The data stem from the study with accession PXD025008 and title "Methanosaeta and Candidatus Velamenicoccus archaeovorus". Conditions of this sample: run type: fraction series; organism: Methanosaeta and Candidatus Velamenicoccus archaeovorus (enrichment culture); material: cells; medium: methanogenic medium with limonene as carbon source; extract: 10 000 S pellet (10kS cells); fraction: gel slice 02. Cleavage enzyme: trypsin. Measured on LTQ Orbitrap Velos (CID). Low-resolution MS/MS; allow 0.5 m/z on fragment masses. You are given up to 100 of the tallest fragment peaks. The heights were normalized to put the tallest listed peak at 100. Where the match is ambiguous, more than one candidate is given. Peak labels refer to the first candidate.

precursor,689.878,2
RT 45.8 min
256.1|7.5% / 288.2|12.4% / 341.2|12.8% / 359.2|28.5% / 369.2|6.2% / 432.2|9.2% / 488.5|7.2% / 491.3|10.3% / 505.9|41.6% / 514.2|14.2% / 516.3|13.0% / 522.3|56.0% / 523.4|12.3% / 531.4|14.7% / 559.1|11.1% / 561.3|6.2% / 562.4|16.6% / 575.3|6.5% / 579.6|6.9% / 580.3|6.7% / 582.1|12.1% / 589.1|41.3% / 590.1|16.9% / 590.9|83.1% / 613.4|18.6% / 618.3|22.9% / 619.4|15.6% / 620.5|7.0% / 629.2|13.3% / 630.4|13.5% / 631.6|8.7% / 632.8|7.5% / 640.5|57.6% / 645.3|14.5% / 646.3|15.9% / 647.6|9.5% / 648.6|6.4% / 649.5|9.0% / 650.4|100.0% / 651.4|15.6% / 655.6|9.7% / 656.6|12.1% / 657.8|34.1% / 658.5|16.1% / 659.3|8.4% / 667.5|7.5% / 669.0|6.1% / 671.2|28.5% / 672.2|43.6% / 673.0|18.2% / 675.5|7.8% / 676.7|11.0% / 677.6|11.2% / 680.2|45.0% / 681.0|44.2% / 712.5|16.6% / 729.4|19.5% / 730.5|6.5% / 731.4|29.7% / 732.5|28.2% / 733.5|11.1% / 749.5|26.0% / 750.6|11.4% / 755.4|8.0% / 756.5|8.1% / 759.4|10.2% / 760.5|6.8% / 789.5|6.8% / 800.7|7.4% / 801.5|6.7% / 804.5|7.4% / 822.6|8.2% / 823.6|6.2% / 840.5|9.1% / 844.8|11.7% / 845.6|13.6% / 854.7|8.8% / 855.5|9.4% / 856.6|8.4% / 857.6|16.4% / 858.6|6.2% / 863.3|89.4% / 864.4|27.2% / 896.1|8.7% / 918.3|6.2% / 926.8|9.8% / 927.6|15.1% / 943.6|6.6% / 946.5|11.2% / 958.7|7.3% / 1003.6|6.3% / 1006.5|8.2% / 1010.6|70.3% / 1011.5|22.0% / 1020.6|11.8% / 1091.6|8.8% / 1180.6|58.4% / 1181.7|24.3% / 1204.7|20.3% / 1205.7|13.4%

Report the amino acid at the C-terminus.
Arginine (R)

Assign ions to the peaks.
| m/z | ion |
|---|---|
| 256.1 | b3 |
| 288.2 | y2 |
| 341.2 | y3-H2O or a4 |
| 359.2 | y3 |
| 369.2 | b4 |
| 505.9 | y8++ |
| 516.3 | b5 |
| 522.3 | y4 |
| 523.4 | y4 M+1 |
| 562.4 | y9++ |
| 590.9 | y10++ |
| 630.4 | b6 |
| 640.5 | y11++ |
| 650.4 | y5 |
| 651.4 | y5 M+1 |
| 729.4 | b7 |
| 730.5 | b7 M+1 |
| 749.5 | y6 |
| 750.6 | y6 M+1 |
| 840.5 | b8-NH3 |
| 857.6 | b8 |
| 858.6 | b8 M+1 |
| 863.3 | y7 |
| 864.4 | y7 M+1 |
| 1003.6 | b9-NH3 |
| 1010.6 | y8 |
| 1011.5 | y8 M+1 |
| 1020.6 | b9 |
| 1091.6 | b10 |
| 1180.6 | y10 |
| 1181.7 | y10 M+1 |
| 1204.7 | b11 |
| 1205.7 | b11 M+1 |

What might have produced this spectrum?
VVGLM(ox)NVQYAIR - 99%

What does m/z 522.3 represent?
m/z 522.3 is due to y4, that is, the last 4 residues (YAIR), charge 1+.